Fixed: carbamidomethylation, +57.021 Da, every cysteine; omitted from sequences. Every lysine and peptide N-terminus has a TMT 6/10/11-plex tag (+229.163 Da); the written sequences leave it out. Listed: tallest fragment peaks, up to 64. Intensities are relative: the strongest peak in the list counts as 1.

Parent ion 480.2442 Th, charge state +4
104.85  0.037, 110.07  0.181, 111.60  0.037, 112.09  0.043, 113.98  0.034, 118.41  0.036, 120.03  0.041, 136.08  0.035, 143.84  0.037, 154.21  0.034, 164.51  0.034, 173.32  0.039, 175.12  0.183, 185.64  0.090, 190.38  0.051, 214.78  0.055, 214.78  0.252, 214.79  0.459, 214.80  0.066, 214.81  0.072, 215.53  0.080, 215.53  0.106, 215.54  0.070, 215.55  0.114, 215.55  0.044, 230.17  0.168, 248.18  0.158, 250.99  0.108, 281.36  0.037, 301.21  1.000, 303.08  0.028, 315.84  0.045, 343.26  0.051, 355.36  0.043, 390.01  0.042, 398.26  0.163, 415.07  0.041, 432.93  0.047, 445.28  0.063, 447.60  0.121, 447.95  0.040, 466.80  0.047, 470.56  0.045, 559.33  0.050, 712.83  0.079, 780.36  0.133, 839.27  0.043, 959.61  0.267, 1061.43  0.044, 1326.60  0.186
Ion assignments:
175.12,y1
780.36,y7
1326.60,y12
301.21,b1
398.26,b2
110.07,imm. H
112.09,imm. R-17
230.17,whole tag
Putative peptide: APPPSSESRPPCHGGR, probability 90%
Mods: only the fixed ones
Formula: C77[13C]4H129N26[15N]O25S
Precursor error: -0.1 ppm
Explained intensity: 39%
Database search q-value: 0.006
From protein: Ras and Rab interactor 2 (RIN2, Q8WYP3)
Position in protein: 411-426
Residues the ladder does not order: S5-R9, P10-G15

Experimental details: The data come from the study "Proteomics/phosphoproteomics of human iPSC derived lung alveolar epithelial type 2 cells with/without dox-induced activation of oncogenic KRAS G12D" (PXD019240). Sample source (organism): Homo sapiens. Recorded for this sample: strain: iPSC line with NKX2-1 GFP and SFTPC tdTomato reporters; material: iPSC-derived alveolar epithelial type 2 cells; genotype: doxycycline-inducible KRAS G12D in AAVS1; extract: whole proteome; tmt mix: doxycycline vs vehicle. Enzymatic digestion was performed using trypsin. Acquisition was done on Q Exactive HF-X. Note that fragments of known charge are reported as if singly charged.